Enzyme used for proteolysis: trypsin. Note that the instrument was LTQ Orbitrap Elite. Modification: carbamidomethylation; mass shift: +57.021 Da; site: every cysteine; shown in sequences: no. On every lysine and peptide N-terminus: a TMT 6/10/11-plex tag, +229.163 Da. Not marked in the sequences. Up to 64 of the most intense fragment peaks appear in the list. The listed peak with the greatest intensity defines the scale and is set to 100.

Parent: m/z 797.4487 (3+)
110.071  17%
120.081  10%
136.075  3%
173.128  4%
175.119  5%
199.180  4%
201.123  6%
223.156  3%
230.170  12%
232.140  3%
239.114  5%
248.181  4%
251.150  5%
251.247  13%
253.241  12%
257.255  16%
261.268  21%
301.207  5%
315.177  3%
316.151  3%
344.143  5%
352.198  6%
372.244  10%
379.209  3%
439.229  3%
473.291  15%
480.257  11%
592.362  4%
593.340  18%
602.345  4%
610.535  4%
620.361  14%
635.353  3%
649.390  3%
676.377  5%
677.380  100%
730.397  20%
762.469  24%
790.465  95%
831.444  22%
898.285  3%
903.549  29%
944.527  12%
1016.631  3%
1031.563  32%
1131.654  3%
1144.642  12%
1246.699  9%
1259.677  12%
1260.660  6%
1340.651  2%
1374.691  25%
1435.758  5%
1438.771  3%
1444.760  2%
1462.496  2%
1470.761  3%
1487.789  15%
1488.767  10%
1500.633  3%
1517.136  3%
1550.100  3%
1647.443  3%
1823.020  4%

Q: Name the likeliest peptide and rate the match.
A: AATFGLILDDISLTHLTFGR (0.99)

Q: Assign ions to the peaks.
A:
175.119  y1
232.140  y2
379.209  y3
480.257  y4
593.340  y5
730.397  y6
831.444  y7
944.527  y8
1031.563  y9
1144.642  y10
1259.677  y11
1374.691  y12
1487.789  y13
301.207  b1
372.244  b2
473.291  b3
620.361  b4
677.380  b5
790.465  b6
903.549  b7
1016.631  b8
1131.654  b9
1246.699  b10
1470.761  y13-NH3
602.345  b4-H2O
592.362  a4
649.390  a5
762.469  a6
173.128  int(IS-CO)
201.123  int(IS)
223.156  int(HL-CO)
239.114  int(TH)
251.150  int(HL)
316.151  int(DIS)
344.143  int(LDD)
352.198  int(LTH)
439.229  int(SLTH)
110.071  imm H
120.081  imm F
230.170  whole tag

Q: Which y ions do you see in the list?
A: y1, y2, y3, y4, y5, y6, y7, y8, y9, y10, y11, y12 and y13.

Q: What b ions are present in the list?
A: b1, b2, b3, b4, b5, b6, b7, b8, b9 and b10.

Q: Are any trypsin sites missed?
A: No, none.

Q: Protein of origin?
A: Prohibitin (MGAL_10B041228, A0A8B6G5S6), residues 156 to 175.